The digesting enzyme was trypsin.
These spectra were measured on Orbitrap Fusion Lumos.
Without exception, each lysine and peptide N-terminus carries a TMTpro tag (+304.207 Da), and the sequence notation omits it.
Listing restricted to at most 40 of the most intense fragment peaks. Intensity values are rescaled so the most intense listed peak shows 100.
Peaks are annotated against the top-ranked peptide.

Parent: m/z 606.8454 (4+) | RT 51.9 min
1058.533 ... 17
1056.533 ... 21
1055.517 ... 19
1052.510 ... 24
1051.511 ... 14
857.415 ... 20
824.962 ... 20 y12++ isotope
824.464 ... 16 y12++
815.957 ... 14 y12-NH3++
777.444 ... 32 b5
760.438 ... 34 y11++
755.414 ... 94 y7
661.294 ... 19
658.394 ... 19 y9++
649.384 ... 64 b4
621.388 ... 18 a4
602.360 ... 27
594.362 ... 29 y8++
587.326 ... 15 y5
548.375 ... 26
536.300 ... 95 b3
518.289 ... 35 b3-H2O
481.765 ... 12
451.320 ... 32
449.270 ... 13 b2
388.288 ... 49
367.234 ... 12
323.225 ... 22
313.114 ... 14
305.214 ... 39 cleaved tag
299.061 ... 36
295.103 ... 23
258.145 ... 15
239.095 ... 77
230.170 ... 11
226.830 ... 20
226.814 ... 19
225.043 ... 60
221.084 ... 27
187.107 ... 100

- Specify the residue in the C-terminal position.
  The residue is arginine (R).

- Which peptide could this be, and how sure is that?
  GSSLQQGFQKPAQAVNR - 99%

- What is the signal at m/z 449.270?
  What appears at m/z 449.270 is b2, namely the first 2 residues (GS), charge 1+.

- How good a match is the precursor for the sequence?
  Calculated m/z 606.8455 implies an error of -0.2 ppm.

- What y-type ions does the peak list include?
  y5, y7, y8, y9, y11 and y12.

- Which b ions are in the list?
  b2, b3, b4 and b5.